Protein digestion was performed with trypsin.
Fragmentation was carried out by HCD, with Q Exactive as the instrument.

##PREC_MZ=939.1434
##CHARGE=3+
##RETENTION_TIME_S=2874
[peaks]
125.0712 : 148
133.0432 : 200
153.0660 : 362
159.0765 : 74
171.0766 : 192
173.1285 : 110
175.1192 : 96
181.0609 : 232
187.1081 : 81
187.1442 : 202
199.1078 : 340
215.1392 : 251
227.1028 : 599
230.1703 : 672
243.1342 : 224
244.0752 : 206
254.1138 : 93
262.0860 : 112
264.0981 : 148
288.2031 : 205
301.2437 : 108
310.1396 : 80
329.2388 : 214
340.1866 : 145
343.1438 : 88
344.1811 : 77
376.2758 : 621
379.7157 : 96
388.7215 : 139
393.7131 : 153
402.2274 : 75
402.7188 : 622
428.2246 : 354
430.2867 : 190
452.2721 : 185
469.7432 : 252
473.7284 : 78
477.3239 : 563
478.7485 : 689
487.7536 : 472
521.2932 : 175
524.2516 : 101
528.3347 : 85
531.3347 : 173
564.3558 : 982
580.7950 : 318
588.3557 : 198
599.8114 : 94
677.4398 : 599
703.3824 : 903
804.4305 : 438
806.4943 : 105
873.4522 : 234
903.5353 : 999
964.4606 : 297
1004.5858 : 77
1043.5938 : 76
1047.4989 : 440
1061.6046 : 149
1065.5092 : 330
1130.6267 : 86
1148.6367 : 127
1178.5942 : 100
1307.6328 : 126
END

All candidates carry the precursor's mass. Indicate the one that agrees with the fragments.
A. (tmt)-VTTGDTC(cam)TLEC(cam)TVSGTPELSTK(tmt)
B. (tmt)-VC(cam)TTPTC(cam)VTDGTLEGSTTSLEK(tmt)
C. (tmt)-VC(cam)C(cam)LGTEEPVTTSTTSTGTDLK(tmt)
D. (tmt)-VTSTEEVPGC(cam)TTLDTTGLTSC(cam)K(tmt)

Option A. Matched b and y fragment ions: 19 for A, 3 for B, 2 for C and 3 for D.

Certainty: very strong
Labelled peaks: 133.0432 immonium C(cam); 159.0765 TG internal; 187.1081 VS internal; 187.1442 TL-CO internal; 199.1078 TP internal; 215.1392 TL internal; 227.1028 PE internal; 230.1703 cleaved tag; 243.1342 LE internal; 244.0752 TC(cam)-H2O internal; 262.0860 TC(cam) internal; 301.2437 a(1); 329.2388 b(1); 340.1866 PEL internal; 344.1811 TLE internal; 376.2758 y(1); 430.2867 b(2); 452.2721 y(6)(2+); 477.3239 y(2); 531.3347 b(3); 564.3558 y(3); 588.3557 b(4); 677.4398 y(4); 703.3824 b(5); 804.4305 b(6); 903.5353 y(6); 964.4606 b(7); 1004.5858 y(7); 1043.5938 y(8)-H2O; 1047.4989 b(8)-H2O; 1061.6046 y(8); 1065.5092 b(8); 1130.6267 y(9)-H2O; 1148.6367 y(9); 1178.5942 b(9); 1307.6328 b(10)